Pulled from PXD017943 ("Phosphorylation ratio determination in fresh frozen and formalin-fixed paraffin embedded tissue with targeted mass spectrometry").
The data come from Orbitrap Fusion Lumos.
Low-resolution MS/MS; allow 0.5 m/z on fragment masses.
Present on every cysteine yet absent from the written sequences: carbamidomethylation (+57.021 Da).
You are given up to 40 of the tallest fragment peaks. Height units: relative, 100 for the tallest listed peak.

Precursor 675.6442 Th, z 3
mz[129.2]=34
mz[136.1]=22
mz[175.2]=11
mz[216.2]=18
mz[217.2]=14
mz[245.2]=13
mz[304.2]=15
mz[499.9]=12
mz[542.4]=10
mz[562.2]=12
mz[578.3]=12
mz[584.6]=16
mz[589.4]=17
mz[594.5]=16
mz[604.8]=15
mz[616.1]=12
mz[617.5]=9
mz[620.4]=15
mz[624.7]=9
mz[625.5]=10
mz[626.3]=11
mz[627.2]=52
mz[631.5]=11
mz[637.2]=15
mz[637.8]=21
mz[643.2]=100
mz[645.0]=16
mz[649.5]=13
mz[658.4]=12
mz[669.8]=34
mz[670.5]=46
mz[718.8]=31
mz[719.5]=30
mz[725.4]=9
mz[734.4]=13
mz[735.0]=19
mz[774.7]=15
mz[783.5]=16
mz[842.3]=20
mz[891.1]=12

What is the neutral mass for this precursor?
With 1.00728 as the proton mass, (m/z − 1.00728) × 3 = 2023.911 Da.

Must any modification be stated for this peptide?
Yes, record phosphorylation on T12.

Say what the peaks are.
175.2 y1 +R | 304.2 y2 +E | 562.2 y4 +EE | 499.9 y7²⁺ +VRT(ph) | 670.5 y10²⁺ +IVE | 718.8 y11²⁺ +P | 783.5 y12²⁺ +E | 891.1 y14²⁺ +SK | 594.5 y14³⁺ | 245.2 b2 +DE | 589.4 b5 +SKE | 658.4 a6 | 643.2 precursor-H3PO4³⁺ | 669.8 precursor-H2O³⁺

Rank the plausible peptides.
DESKEPIVEVRT(ph)EEER
Confidence: very high, 99%

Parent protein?
Neural cell adhesion molecule 1 (NCAM1, P13591), residues 782 to 797.

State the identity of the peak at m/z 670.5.
The peak at m/z 670.5 belongs to y10²⁺, i.e. the last 10 residues (IVEVRTEEER), charge 2+.

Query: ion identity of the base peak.
The peak at m/z 643.2 comes from precursor-H3PO4³⁺, that is, the whole peptide after loss of phosphoric acid.